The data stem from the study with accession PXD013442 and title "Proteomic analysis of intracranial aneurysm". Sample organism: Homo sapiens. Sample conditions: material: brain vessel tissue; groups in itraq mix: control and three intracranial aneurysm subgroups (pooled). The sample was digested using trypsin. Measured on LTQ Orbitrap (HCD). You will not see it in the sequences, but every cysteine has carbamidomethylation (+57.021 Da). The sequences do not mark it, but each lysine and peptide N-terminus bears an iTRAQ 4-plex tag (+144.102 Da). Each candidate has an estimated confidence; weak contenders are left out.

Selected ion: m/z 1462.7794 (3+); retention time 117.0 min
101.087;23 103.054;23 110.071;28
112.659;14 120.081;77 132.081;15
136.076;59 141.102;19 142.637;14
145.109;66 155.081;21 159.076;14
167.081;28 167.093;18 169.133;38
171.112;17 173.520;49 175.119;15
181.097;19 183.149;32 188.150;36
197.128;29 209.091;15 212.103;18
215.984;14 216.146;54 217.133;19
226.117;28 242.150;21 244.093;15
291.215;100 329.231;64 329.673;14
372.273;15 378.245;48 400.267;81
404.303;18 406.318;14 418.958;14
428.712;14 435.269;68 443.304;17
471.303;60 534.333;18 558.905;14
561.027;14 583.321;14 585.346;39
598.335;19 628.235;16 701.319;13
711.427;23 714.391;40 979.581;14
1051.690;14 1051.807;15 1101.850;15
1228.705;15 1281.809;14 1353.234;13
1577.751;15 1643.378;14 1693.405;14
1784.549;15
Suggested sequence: AIAANEADAVTLDAGLVYDAYLAPNNLKPVVAEFYGSK (0.90)
Modifications: only the fixed ones
Chemical formula: C192[13C]9H313N46[15N]3O60
Explained intensity: 58%
Bond coverage: 10 of 37
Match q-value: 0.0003
Source protein: Serotransferrin (TF, P02787)
Species: Homo sapiens
Observed mass: 4385.316 Da
Ion assignments: 291.22 -> y1, 378.25 -> y2, 435.27 -> y3, 598.34 -> y4, 216.15 -> b1, 329.23 -> b2, 400.27 -> b3, 471.30 -> b4, 585.35 -> b5, 714.39 -> b6, 428.71 -> y6-H2O²⁺, 188.15 -> a1, 372.27 -> a3, 169.13 -> internal-PV-CO, 171.11 -> internal-AV, 197.13 -> internal-PV, 212.10 -> internal-PN, 242.15 -> internal-AGL, 244.09 -> internal-NE, 711.43 -> internal-PNNLK, 120.08 -> imm F, 136.08 -> imm Y, 145.11 -> whole tag